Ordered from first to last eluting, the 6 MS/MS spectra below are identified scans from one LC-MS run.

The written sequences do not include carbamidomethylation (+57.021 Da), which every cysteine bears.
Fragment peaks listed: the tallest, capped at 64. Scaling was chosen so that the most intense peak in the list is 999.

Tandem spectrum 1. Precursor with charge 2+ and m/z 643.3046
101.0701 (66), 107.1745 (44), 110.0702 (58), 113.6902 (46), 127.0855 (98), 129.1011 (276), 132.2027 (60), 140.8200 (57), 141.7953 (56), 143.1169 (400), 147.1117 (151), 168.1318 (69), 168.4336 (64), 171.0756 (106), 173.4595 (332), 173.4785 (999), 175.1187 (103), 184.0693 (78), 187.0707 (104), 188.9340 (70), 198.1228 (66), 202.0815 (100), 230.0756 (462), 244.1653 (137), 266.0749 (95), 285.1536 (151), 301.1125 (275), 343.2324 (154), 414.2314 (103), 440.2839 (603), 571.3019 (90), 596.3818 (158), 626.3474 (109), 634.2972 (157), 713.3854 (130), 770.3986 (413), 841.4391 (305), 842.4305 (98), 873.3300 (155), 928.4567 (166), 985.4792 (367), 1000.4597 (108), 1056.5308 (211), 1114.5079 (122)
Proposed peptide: NDAGSAGSGEPPVK
Confidence in the match: 99%
Calculated monoisotopic mass: 1284.5946 Da
Peak identities:
y1 147.1117
y3 343.2324
y4 440.2839
y6 626.3474
y7 713.3854
y8 770.3986
y9 841.4391
y11 985.4792
y12 1056.5308
b2 230.0756
b3 301.1125
y1-18 129.1011
a2 202.0815
precursor-18^2 634.2972
internal-DA 187.0707

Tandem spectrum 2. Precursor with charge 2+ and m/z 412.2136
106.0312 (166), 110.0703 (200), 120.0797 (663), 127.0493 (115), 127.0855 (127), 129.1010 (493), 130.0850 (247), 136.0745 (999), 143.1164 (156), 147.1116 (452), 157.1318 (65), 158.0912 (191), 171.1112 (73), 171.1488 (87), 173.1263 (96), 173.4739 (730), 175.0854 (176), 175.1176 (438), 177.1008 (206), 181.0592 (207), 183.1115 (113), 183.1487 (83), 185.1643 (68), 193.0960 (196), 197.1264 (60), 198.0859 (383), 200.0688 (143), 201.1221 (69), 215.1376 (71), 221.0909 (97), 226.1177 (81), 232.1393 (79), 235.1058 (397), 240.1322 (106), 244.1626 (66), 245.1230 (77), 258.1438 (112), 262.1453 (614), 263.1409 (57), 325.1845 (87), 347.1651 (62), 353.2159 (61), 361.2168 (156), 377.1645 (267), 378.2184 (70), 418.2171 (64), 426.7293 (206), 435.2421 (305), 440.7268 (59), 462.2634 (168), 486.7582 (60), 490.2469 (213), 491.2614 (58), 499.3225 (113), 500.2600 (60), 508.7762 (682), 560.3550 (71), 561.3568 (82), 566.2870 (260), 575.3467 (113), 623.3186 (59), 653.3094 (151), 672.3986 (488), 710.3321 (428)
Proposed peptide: LGYLDDK
Confidence in the match: 95%
Calculated monoisotopic mass: 822.4123 Da
Peak identities:
y1 147.1116
y3 377.1645
y4 490.2469
y5 653.3094
y6 710.3321
b2 171.1112
y1-18 129.1010
y1-17 130.0850
a2 143.1164
imm. Y 136.0745

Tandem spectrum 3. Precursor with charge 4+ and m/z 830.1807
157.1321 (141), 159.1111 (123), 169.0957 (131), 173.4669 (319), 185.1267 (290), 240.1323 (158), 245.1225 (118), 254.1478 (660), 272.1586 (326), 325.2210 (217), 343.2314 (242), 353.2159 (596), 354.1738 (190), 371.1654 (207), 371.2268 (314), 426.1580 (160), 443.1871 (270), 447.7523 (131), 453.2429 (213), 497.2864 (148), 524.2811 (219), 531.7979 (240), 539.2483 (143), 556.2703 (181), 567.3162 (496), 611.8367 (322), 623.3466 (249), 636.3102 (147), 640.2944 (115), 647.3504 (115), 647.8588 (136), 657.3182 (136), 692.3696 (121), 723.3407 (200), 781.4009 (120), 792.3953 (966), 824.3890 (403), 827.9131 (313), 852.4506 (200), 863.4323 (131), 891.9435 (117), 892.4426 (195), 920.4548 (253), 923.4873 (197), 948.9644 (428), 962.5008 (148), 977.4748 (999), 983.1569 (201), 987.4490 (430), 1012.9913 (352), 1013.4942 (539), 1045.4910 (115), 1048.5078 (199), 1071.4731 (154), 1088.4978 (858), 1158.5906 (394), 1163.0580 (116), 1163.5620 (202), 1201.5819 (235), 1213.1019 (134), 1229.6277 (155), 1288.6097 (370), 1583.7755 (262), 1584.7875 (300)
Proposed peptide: LASVPAGGAVAVSAAAAGGGGAAPAGEAPAAEEKKEEK
Confidence in the match: 90%
Calculated monoisotopic mass: 3316.6899 Da
Peak identities:
y10 1158.5906
y11 1229.6277
y15 1583.7755
y15^2 792.3953
y16^2 827.9131
y17^2 863.4323
y18^2 891.9435
y19^2 920.4548
y20^2 948.9644
y21^2 977.4748
y22^2 1012.9913
y23^2 1048.5078
y26^2 1163.0580
y34^3 983.1569
b2 185.1267
b3 272.1586
b4 371.2268
b3-18 254.1478
b4-18 353.2159
a2 157.1321
a4 343.2314
internal-PA 169.0957
internal-AAP 240.1323
internal-PAGGA 354.1738
internal-PAGGAV 453.2429
y18^2 isotope 892.4426
y22^2 isotope 1013.4942
y26^2 isotope 1163.5620
y15 isotope 1584.7875

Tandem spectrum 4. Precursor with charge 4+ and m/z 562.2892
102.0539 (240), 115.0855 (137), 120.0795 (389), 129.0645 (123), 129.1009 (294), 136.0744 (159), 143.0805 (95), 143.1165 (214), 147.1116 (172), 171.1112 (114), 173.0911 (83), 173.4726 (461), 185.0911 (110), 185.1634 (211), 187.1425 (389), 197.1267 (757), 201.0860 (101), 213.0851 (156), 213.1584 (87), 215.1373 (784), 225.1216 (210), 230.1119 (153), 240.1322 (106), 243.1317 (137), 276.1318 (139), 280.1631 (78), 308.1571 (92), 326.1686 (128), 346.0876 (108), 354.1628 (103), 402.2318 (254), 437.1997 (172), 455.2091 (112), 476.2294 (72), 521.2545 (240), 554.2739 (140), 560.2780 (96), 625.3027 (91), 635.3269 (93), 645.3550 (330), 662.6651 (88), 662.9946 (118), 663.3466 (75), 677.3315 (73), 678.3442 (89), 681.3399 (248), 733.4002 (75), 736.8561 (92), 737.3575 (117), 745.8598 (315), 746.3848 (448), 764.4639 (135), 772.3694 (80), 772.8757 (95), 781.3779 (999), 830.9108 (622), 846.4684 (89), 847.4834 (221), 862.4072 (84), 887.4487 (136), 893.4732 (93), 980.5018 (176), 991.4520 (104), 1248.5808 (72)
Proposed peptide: EIETLVAEIEKEKEEEAEK
Confidence in the match: 99%
Calculated monoisotopic mass: 2245.1213 Da
Peak identities:
y1 147.1116
y4 476.2294
y7 862.4072
y8 991.4520
y9^2 560.2780
y10 1248.5808
y11^2 681.3399
y12^2 745.8598
y13^2 781.3779
y13^3 521.2545
y14^2 830.9108
y14^3 554.2739
y15^2 887.4487
b2 243.1317
y1-18 129.1009
y12-18^2 736.8561
y13-18^2 772.3694
b2-18 225.1216
b3-18 354.1628
b4-18 455.2091
a1 102.0539
a2 215.1373
internal-VA-28 143.1165
internal-VA 171.1112
internal-AE-28 173.0911
internal-LV-28 185.1634
internal-AE 201.0860
internal-LV 213.1584
y12-18^2 isotope 737.3575
y13-18^2 isotope 772.8757

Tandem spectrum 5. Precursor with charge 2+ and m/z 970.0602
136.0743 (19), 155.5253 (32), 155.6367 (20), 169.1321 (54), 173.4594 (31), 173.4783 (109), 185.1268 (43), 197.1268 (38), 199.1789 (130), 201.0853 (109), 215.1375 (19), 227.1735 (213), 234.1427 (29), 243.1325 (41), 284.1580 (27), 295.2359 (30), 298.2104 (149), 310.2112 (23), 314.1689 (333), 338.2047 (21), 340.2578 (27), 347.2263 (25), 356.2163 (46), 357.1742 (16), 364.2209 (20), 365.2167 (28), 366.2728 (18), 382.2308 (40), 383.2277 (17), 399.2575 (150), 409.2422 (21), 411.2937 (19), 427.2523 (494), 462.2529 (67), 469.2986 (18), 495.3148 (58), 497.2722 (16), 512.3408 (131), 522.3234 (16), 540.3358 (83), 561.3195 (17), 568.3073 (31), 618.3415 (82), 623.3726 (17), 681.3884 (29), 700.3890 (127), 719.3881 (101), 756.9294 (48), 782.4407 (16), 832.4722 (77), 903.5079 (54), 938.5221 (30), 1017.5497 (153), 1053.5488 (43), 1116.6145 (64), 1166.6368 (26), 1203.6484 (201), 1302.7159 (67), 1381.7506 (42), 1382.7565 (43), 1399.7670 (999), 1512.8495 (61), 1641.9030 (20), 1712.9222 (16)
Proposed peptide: LLAELPVSVNALTGVDLSK
Confidence in the match: 99%
Calculated monoisotopic mass: 1938.1037 Da
Peak identities:
y2 234.1427
y3 347.2263
y4 462.2529
y5 561.3195
y6 618.3415
y7 719.3881
y8 832.4722
y9 903.5079
y10 1017.5497
y11 1116.6145
y12 1203.6484
y13 1302.7159
y14 1399.7670
y14^2 700.3890
y15 1512.8495
y15^2 756.9294
y16 1641.9030
y17 1712.9222
b2 227.1735
b3 298.2104
b4 427.2523
b5 540.3358
y14-18 1381.7506
b4-18 409.2422
b5-18 522.3234
a2 199.1789
a4 399.2575
a5 512.3408
internal-PV-28 169.1321
internal-LA 185.1268
internal-PV 197.1268
internal-AE 201.0853
internal-LT 215.1375
internal-EL 243.1325
internal-PVS 284.1580
internal-LPV 310.2112
internal-LAE 314.1689
internal-PVSV 383.2277
internal-PVSVNA 568.3073
y14-18 isotope 1382.7565

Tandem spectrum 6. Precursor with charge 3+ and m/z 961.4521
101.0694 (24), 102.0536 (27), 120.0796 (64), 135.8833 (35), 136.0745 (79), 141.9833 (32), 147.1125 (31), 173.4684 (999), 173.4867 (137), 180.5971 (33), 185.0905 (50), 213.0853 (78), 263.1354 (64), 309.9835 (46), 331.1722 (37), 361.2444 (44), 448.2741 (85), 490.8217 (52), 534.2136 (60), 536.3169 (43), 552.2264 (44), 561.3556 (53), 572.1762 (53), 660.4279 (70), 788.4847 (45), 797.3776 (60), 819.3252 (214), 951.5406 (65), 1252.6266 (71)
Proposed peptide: LLEDFLQEGEDPDEDDAYQVLSTLK
Confidence in the match: 90%
Calculated monoisotopic mass: 2881.3393 Da
Peak identities:
y1 147.1125
y3 361.2444
y4 448.2741
y5 561.3556
y6 660.4279
y7 788.4847
y8 951.5406
y11 1252.6266
y14^2 797.3776
internal-PDEDD 572.1762
imm. Q 101.0694
imm. E 102.0536
imm. F 120.0796
imm. Y 136.0745

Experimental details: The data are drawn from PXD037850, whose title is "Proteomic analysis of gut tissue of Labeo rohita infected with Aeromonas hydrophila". The sample originates from Labeo rohita. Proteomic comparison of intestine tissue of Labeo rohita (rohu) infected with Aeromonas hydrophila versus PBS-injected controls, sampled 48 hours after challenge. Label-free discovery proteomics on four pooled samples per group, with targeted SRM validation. Sample details: material: intestine tissue; treatment: vehicle (PBS injection); time: 48 hours post infection. Proteins were subjected to digestion with trypsin. Mass spectrometer Orbitrap Fusion, fragmentation HCD.